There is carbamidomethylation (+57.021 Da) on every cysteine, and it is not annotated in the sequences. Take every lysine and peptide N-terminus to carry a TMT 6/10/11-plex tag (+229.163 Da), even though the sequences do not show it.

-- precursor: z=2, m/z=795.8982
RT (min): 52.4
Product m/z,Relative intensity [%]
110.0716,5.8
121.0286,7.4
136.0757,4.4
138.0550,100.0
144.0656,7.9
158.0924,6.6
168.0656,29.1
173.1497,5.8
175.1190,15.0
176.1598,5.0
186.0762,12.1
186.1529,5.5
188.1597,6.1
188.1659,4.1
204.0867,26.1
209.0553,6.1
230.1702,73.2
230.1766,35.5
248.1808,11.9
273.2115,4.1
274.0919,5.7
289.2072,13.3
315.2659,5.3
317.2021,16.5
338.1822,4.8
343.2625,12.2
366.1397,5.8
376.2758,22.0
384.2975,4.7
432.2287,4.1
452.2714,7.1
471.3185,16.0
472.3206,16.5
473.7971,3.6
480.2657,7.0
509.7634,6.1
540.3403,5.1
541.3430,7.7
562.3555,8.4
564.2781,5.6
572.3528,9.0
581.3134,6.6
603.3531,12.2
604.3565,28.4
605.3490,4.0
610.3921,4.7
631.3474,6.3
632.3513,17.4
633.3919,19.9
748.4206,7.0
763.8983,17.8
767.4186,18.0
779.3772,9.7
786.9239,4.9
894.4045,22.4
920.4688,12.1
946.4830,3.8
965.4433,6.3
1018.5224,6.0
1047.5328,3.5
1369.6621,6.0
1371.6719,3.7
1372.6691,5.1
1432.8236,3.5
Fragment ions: 376.2758 -> y1 +K, 562.3555 -> y2 +W, 633.3919 -> y3 +A, 748.4206 -> y4 +D, 432.2287 -> y5^2+ +D, 317.2021 -> b1 +S, 480.2657 -> b2 +Y, 581.3134 -> b3 +T, 946.4830 -> y6-CH4SO, 1047.5328 -> y7-CH4SO, 779.3772 -> b5-CH4SO, 894.4045 -> b6-CH4SO, 965.4433 -> b7-CH4SO, 289.2072 -> a1, 452.2714 -> a2, 763.8983 -> precursor-CH4SO^2+, 136.0757 -> Y immonium, 230.1702 -> whole tag
Suggested sequence: SYTM[Oxidation]DDAWK (good)
Modified residues: oxidation on M4
Elemental formula: C65[13C]8H109N13[15N]2O22S
Calculated mass: 1589.7801 Da
Matched intensity: 32%
Bond coverage: 8 of 8
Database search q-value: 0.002
Organism: Homo sapiens
Stretches of unproven order: none

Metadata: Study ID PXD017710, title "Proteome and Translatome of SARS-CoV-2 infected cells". The sample was obtained from Homo sapiens. Conditions of this sample: run type: fraction series; material: cells; fraction: 4. The digest was prepared with trypsin. Instrument: Q Exactive HF; fragmentation: HCD.